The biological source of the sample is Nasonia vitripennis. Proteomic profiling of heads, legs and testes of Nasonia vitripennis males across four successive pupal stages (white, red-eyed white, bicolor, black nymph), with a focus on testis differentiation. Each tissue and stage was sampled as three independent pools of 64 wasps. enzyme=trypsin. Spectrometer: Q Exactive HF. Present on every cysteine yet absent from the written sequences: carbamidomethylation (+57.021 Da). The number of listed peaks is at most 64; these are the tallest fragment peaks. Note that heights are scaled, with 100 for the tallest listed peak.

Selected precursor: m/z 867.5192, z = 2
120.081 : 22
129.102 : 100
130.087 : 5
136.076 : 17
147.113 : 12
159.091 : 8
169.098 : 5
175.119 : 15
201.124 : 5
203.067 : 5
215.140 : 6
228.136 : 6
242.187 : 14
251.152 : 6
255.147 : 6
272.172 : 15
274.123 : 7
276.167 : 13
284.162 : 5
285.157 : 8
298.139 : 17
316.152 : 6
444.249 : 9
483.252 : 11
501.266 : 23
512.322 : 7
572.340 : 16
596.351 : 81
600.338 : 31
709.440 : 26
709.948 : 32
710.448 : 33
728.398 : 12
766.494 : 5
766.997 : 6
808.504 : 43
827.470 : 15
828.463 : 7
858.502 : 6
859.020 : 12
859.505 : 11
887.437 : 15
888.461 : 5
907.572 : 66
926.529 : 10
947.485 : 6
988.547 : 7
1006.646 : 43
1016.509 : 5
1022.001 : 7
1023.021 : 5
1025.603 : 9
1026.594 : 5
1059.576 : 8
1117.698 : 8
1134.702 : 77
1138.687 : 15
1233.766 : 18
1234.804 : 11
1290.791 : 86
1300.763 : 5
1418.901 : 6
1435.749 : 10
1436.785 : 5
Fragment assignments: 175.12: y1 | 272.17: y2 | 596.35: y6 | 709.44: y7 | 808.50: y8 | 907.57: y9 | 1006.65: y10 | 1134.70: y11 | 1233.77: y12 | 1290.79: y13 | 1418.90: y14 | 709.95: y14(2+) | 766.49: y15(2+) | 203.07: b2 | 316.15: b3 | 444.25: b4 | 501.27: b5 | 600.34: b6 | 728.40: b7 | 827.47: b8 | 926.53: b9 | 1025.60: b10 | 1138.69: b11 | 255.15: y2-NH3 | 298.14: b3-H2O | 483.25: b5-H2O | 572.34: a6 | 858.50: precursor-H2O(2+) | 859.02: precursor-NH3(2+) | 169.10: internal PA | 201.12: internal SL | 228.14: internal VQ | 242.19: internal LK | 285.16: internal GVQ | 710.45: y14(2+) 13C | 767.00: y15(2+) 13C
Call: DSLKGVQVVVIPAGVPR
Conf.: confident, 99%
Mods: none | Precursor mass error: +2.2 ppm | Explained intensity: 71% | Bonds covered: 12 of 16 | Taxon: Nasonia vitripennis | Order taken from the database: D1-S2, P12-V15